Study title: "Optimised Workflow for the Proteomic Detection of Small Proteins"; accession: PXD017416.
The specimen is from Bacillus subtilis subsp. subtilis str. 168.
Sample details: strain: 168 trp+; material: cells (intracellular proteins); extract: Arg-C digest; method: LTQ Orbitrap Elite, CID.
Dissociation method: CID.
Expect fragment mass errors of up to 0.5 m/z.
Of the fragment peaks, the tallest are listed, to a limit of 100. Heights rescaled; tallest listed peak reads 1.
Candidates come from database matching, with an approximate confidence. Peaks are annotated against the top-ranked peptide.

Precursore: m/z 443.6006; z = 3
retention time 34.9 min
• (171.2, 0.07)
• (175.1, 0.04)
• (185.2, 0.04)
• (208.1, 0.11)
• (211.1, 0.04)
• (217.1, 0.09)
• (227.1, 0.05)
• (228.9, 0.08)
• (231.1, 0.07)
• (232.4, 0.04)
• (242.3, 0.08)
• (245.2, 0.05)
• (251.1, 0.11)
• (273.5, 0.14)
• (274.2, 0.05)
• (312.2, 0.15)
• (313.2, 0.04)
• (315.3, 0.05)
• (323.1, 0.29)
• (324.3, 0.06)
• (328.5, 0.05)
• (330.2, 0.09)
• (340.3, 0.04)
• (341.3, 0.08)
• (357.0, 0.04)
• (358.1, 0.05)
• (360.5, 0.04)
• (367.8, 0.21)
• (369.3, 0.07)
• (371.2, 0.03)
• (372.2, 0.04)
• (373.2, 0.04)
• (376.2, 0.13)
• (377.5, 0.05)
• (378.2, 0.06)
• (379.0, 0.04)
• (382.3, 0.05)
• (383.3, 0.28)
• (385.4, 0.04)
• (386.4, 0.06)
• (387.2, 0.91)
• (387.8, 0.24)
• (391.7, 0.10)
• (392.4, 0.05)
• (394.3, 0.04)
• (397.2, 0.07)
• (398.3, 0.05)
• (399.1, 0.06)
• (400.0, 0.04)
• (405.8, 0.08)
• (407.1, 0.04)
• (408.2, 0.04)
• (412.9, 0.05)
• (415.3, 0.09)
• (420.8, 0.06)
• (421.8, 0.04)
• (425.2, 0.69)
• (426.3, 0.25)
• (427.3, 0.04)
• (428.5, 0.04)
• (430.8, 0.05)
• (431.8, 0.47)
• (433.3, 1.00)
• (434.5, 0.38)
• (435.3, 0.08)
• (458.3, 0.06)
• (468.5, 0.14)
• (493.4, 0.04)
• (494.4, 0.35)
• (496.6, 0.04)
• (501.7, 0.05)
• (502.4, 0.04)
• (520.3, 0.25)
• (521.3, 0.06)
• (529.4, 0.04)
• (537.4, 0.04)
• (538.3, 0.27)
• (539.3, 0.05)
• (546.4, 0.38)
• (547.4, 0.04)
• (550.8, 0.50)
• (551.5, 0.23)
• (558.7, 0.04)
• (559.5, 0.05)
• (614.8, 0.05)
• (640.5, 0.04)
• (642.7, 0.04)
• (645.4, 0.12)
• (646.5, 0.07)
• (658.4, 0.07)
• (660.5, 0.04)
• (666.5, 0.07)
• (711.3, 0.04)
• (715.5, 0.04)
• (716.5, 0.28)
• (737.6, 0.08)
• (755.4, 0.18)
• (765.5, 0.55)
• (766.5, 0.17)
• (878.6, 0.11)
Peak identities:
y1	175.1
y4	376.2
y5	433.3
y5^2	217.1
y6	546.4
y7	645.4
y7^2	323.1
y8^2	387.2
y10^2	494.4
y10^3	330.2
y11^2	550.8
y11^3	367.8
b4-18	425.2
b5-18	538.3
b7-18	765.5
b7-18^2	383.3
b8-18	878.6
b9-18^2	468.5
y5-18 or a4	415.3
b4-18 isotope	426.3
y5 isotope	434.5
b5-18 isotope	539.3
y6 isotope	547.4
b7-18 isotope	766.5
Suggested sequence: EVLTIKVLGGSGR
Assignment confidence: 0.99
Could also be: n/a
Modifications: none
Precursor error: -1.8 ppm
Cleavages seen: 8 of 12
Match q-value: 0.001
Protein: Large ribosomal subunit protein uL14 (rplN, P12875)
Residues the ladder does not order: E1-V2, T4-I5, G10-G12